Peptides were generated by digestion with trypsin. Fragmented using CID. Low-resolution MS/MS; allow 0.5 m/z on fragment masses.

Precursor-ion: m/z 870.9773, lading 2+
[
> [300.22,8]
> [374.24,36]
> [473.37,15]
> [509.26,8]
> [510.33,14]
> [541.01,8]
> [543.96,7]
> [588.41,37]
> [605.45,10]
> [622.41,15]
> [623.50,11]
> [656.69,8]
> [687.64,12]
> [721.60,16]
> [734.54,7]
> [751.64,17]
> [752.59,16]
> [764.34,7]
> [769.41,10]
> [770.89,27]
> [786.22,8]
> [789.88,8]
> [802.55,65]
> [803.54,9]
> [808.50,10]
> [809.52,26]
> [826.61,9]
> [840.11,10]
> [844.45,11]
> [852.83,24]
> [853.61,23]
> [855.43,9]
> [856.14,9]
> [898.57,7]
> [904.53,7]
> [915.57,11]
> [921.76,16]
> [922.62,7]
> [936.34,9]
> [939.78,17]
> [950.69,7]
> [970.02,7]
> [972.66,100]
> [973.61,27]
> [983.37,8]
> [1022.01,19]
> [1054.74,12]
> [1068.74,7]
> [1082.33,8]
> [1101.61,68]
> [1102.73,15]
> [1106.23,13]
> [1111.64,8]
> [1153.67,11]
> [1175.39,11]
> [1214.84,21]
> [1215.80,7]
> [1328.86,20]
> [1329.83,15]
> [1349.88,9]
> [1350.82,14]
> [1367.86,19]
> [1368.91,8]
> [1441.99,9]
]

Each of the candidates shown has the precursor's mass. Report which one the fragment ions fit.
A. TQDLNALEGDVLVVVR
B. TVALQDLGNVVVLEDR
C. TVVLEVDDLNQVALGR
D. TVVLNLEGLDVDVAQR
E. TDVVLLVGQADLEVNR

The answer is D.

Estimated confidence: high
Annotated peaks: 300.22 b3 | 374.24 y3 | 473.37 y4 | 510.33 b5-NH3 | 588.41 y5 | 622.41 b6-H2O | 687.64 y6 | 721.60 y13 2+ | 751.64 b7-H2O | 802.55 y7 | 803.54 y7 isotope | 808.50 b8-H2O | 809.52 b8-NH3 | 826.61 b8 | 898.57 y8-NH3 | 915.57 y8 | 921.76 b9-H2O | 939.78 b9 | 972.66 y9 | 973.61 y9 isotope | 1054.74 b10 | 1101.61 y10 | 1102.73 y10 isotope | 1153.67 b11 | 1214.84 y11 | 1215.80 y11 isotope | 1328.86 y12 | 1329.83 y12 isotope | 1349.88 b13-H2O | 1350.82 b13-NH3 | 1367.86 b13 | 1368.91 b13 isotope | 1441.99 y13